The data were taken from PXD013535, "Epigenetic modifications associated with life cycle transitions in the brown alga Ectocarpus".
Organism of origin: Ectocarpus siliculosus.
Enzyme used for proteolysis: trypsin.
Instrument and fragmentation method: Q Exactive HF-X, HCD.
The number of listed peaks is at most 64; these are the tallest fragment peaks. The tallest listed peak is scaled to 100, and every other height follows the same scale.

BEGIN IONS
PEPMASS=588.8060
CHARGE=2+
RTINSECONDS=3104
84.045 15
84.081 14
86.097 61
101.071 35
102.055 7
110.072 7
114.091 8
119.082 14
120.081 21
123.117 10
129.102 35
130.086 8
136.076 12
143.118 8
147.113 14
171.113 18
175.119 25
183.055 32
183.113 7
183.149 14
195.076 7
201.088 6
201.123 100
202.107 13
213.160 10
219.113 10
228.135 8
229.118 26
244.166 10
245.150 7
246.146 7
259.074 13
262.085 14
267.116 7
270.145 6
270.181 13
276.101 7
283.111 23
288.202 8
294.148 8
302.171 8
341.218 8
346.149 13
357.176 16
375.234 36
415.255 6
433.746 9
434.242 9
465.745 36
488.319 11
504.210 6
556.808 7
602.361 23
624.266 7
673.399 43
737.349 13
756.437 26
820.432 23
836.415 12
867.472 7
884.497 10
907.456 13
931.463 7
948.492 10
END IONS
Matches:
- DLQM[+15.9949]ANISLR, very high
PTMs: oxidation on M4
Molecular formula: C48H85N15O17S
Calculated monoisotopic mass: 1175.5969 Da
Precursor mass error: +0.5 ppm
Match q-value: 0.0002
Protein match: Prohibitin (Phb1, D7FVV6)
Organism: Ectocarpus siliculosus
Observed mass: 1175.597 Da
Residues whose order the peaks leave open: D1-L2
What each peak is:
84.045	imm. Q-NH3
86.097	imm. L/I
101.071	imm. Q
175.119	y1
201.123	a2
228.135	NI internal
229.118	b2
276.101	QM[+15.9949] internal
288.202	y2
357.176	b3
375.234	y3
465.745	y8-H2O 2+
488.319	y4
504.210	b4
556.808	parent-CH4SO 2+
602.361	y5
673.399	y6
756.437	y7-CH4SO
820.432	y7
884.497	y8-CH4SO
931.463	y8-NH3
948.492	y8